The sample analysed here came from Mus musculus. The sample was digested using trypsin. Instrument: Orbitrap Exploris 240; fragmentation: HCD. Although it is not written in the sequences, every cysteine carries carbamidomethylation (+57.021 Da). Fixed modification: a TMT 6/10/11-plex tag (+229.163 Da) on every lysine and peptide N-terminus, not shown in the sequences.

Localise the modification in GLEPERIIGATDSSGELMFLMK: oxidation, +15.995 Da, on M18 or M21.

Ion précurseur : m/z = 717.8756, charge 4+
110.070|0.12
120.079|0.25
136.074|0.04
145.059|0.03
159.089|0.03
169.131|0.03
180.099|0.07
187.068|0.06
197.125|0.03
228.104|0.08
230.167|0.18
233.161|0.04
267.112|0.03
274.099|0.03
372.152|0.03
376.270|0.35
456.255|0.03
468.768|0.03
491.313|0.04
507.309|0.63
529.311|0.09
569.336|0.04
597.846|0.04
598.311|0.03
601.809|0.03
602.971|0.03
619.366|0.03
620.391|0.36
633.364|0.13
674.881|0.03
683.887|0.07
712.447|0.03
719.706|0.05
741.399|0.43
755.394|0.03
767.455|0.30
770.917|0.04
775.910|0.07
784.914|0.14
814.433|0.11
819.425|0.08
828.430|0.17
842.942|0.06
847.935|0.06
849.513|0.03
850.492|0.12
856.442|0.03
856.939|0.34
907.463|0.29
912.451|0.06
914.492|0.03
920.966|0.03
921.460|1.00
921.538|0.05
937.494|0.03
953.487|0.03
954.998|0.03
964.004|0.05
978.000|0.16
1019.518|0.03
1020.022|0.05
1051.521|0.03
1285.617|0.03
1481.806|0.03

So it is M18: GLEPERIIGATDSSGELM[Oxidation]FLMK. It is M18, and not M21, that fits y2 at 507.309, y3 at 620.391 and y4 at 767.455.

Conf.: 99%
Identified fragments:
120.08 immonium F
145.06 int SG
187.07 int GE
230.17 whole tag
274.10 int SGE
376.27 y1
456.26 b6^2+
507.31 y2
529.31 b3
569.34 b8^2+
597.85 b9^2+
598.31 y8-H2O^2+
620.39 y3
633.36 b10^2+
674.88 b11-H2O^2+
683.89 b11^2+
741.40 b12^2+
767.46 y4
775.91 b13-H2O^2+
784.91 b13^2+
819.43 b14-H2O^2+
828.43 b14^2+
847.94 b15-H2O^2+
850.49 y5-CH4SO
856.94 b15^2+
912.45 b16-H2O^2+
914.49 y5
921.46 b16^2+
978.00 b17^2+
1051.52 b18^2+
1481.81 b12